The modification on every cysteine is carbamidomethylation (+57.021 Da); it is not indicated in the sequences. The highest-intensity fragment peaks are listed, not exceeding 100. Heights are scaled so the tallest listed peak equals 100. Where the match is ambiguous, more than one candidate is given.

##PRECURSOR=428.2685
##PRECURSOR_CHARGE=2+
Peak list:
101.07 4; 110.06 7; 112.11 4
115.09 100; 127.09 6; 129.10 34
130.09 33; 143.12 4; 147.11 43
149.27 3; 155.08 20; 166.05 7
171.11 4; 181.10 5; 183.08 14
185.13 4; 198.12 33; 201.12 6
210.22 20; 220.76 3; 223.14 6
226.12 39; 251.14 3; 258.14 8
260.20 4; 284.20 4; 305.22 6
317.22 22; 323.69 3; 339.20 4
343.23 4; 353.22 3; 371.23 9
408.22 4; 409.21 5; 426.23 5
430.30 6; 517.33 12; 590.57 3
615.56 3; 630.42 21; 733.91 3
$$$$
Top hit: [Delta:H(2)C(2)]-AQLSIGLK, probability 0.90
Modifications: an acetaldehyde adduct on the N-terminus | Precursor mass error: -0.1 ppm | Cleavages seen: 6 of 7 | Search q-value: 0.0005 | Organism: Cupriavidus necator | Neutral mass: 854.522 Da | Order not shown by the fragments: A1-Q2
Annotation:
y1	147.11
b2	226.12
y1-H2O	129.10
y1-NH3	130.09
a2	198.12
y3	317.22
y6	630.42
y5	517.33
y7-NH3 2+	371.23
int(SIG)	258.14
y4	430.30
int(LS)	201.12
b4-NH3	409.21
b4	426.23
y2	260.20
int(IG)	171.11
int(IGL)	284.20
b3	339.20
b4-H2O	408.22
imm. Q	101.07
int(IG-CO)	143.12

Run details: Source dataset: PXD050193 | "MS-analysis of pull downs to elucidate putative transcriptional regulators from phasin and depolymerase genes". Sample: Cupriavidus necator H16. Experimental condition: strain: Re2058/pCB113 (derived from H16); material: promoter pull-down eluate from crude protein extract; medium: mineral salts medium with canola oil and urea; treatment: promoter DNA pull-down. Digestion: trypsin. Spectrometer: Q Exactive HF. Fragment m/z values are singly charged equivalents where a charge could be assigned, and as recorded otherwise.